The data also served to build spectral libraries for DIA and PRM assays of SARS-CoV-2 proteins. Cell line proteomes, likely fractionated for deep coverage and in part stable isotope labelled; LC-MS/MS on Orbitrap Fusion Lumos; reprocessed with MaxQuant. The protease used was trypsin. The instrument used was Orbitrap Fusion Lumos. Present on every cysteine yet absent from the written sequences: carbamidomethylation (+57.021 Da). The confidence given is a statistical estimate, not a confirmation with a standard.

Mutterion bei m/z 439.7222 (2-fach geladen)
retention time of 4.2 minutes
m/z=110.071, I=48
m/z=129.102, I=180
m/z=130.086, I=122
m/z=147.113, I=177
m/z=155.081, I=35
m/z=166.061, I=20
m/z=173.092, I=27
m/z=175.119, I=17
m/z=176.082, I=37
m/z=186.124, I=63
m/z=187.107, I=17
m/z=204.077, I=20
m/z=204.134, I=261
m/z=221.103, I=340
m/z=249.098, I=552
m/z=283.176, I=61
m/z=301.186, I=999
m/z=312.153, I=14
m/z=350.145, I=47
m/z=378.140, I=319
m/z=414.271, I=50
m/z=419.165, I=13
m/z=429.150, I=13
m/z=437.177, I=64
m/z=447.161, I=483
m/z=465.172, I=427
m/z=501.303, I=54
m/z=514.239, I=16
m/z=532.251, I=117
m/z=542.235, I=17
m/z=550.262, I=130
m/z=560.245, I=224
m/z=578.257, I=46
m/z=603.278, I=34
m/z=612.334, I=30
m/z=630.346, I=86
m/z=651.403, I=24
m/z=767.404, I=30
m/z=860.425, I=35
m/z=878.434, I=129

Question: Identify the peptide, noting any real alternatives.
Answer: (-17.03)-QHESIPGK
Conf.: high, 99%
Close rivals: none

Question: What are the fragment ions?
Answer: Imm-H 110.071 | y(1)-H2O 129.102 | y(1)-NH3 130.086 | y(1) 147.113 | PG internal 155.081 | y(2)-H2O 186.124 | y(2)-NH3 187.107 | y(2) 204.134 | a(2) 221.103 | b(2) 249.098 | y(3)-H2O 283.176 | y(3) 301.186 | a(3) 350.145 | b(3) 378.140 | y(4) 414.271 | a(4) 437.177 | b(4)-H2O 447.161 | b(4) 465.172 | y(5) 501.303 | a(5) 550.262 | b(5)-H2O 560.245 | b(5) 578.257 | y(6)-H2O 612.334 | y(6) 630.346 | y(7) 767.404 | p 878.434